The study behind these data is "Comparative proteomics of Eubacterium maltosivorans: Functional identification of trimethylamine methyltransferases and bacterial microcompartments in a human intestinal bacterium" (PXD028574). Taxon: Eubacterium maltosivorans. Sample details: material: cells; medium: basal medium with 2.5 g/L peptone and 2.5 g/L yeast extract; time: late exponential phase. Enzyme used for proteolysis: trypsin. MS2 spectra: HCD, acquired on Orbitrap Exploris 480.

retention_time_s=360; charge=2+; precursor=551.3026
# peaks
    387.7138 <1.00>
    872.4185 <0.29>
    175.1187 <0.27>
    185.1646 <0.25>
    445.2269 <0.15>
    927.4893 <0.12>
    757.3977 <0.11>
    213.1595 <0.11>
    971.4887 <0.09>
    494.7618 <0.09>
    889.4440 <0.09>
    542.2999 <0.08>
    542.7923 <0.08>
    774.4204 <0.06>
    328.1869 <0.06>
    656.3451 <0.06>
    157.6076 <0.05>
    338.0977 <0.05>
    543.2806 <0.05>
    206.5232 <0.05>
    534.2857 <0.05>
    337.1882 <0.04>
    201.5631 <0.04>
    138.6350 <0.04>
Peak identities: y1 at 175.1187, y6 2+ at 337.1882, y7 at 774.4204, y7 2+ at 387.7138, y8 at 889.4440, y8 2+ at 445.2269, y9 2+ at 494.7618, b2 at 213.1595, b3 at 328.1869, b6 at 543.2806, b9 at 927.4893, y6-NH3 at 656.3451, y7-NH3 at 757.3977, y8-NH3 at 872.4185, y9-NH3 at 971.4887, a2 at 185.1646, precursor-H2O 2+ at 542.2999, precursor-NH3 2+ at 542.7923
Top candidate: LVDTGGRVER
How sure: 0.99
Modified residues: none
Calculated monoisotopic mass: 1100.5938 Da
Precursor mass error: -2.9 ppm
Share of listed intensity explained: 92%
Precursor neutral mass: 1100.591 Da